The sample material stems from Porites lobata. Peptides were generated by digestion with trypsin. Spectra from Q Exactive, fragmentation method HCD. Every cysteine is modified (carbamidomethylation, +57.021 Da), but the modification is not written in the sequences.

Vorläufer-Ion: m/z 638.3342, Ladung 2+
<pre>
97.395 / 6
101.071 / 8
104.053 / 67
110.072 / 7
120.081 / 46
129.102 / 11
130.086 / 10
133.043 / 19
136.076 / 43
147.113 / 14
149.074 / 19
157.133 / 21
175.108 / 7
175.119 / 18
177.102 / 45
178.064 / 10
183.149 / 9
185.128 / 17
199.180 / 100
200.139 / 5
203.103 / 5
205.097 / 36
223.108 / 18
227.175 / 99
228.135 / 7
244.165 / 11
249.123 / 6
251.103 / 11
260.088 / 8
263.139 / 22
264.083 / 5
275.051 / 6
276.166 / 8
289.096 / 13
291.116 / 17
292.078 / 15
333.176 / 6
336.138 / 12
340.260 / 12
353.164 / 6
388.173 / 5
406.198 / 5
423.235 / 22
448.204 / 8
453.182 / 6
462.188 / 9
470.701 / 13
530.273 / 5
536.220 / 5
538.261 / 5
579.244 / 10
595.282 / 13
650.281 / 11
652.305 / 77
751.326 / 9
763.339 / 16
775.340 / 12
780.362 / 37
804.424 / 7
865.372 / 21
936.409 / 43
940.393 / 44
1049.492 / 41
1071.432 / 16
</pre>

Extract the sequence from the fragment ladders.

A precursor at m/z 638.3342 with charge 2+ means a neutral mass of 1274.654 Da.

y series, C-terminal end first, starting from the mass of water plus a proton (19.018):
y1 147.113: +128.095 = K
y(n) 333.176: +186.063 = a mass that would fit W, or A + D, or E + G
y(n) 448.204: +115.028 = D
y(n) 579.244: +131.040 = M
y(n) 650.281: +71.037 = A
y(n) 751.326: +101.045 = T
y(n) 865.372: +114.046 = N
y(n) 936.409: +71.037 = A
y(n) 1049.492: +113.083 = L/I
What is left from the last y ion to MH+: 226.17 = a gap consistent with L/I + L/I

b-ion ladder, read starting at the N-terminus, from a single proton (1.007):
b2 227.175: +226.168 = a gap consistent with L/I + L/I
b3 340.260: +113.085 = L/I

What the steps support is [gap 226.168]LANTAMD[gap 186.063]K; they leave the rest open. Each L may be isoleucine.

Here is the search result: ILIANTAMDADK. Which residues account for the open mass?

226.168 Da is IL, whose residues add up to 226.168.
186.063 Da is AD, whose residues add up to 186.064.
Calculated mass 1274.654 Da; observed 1274.654 Da.

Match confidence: 0.99
Peak assignments: 104.053 [Imm-M]; 129.102 [y1-H2O]; 130.086 [y1-NH3]; 147.113 [y1]; 199.180 [a2]; 227.175 [b2]; 333.176 [y3]; 340.260 [b3]; 448.204 [y4]; 579.244 [y5]; 650.281 [y6]; 751.326 [y7]; 865.372 [y8]; 936.409 [y9]; 1049.492 [y10]